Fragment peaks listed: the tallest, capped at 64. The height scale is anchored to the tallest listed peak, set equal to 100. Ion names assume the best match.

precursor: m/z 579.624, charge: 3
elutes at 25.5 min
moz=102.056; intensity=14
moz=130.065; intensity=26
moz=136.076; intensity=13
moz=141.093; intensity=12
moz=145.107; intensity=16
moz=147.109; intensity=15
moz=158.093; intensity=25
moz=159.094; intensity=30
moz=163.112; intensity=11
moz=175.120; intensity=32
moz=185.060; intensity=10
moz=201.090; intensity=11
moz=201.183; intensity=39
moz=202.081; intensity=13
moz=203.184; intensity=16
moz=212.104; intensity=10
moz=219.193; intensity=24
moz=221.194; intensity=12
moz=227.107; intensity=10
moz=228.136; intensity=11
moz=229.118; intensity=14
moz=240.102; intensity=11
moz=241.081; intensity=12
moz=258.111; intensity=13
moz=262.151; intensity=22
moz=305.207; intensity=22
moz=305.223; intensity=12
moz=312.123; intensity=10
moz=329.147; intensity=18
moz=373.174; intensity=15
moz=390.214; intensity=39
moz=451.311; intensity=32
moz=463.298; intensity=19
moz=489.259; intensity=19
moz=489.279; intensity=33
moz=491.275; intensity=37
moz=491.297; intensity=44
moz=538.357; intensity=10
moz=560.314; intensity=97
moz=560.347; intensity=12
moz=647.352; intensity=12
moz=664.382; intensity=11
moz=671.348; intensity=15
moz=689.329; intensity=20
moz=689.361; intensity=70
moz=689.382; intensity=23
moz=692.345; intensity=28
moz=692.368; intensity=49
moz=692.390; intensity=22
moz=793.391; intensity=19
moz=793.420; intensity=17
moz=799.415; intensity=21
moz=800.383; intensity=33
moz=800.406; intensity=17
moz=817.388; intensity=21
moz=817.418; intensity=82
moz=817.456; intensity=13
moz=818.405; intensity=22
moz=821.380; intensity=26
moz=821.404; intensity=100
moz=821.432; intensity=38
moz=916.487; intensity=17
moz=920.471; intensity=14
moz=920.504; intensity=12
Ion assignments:
- b4, 821.404
- y5, 560.314
- y7, 817.418
- y6, 689.361
- b3, 692.368
- b1, 491.297
- y3, 390.214
- y4, 489.279
- y7-NH3, 800.383
- y1, 175.120
- imm W, 159.094
- y1-NH3, 158.093
- y2, 262.151
- y7-H2O, 799.415
- a1, 463.298
- int. QEA, 329.147
- y7-H2O M+1, 800.406
- y8, 916.487
- a4, 793.420
- y6-H2O, 671.348
- imm E, 102.056
- b5, 920.471
- int. EV, 229.118
- int. QE, 258.111
- int. SN, 202.081
- a3, 664.382
- int. EA, 201.090
- int. QE-H2O, 240.102
- int. VQ, 228.136
Suggested sequence: (itraq8)-WSNEVQEAVQSR
Est. probability: 0.99
Alternatives: none close
Matched intensity: 58% | Bonds covered: 10 of 11 | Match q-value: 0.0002 | Precursor neutral mass: 1735.850 Da | Residues whose order the peaks leave open: S2-N3

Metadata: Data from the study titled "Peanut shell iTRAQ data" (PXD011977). The sample under study is from Arachis hypogaea. Conditions of this sample: run type: fraction series; material: shell; extract: high-pH reversed-phase peptide fraction; itraq channels: mixed treatment conditions. Proteins were cut into peptides with trypsin. The instrument in this experiment was TripleTOF 5600.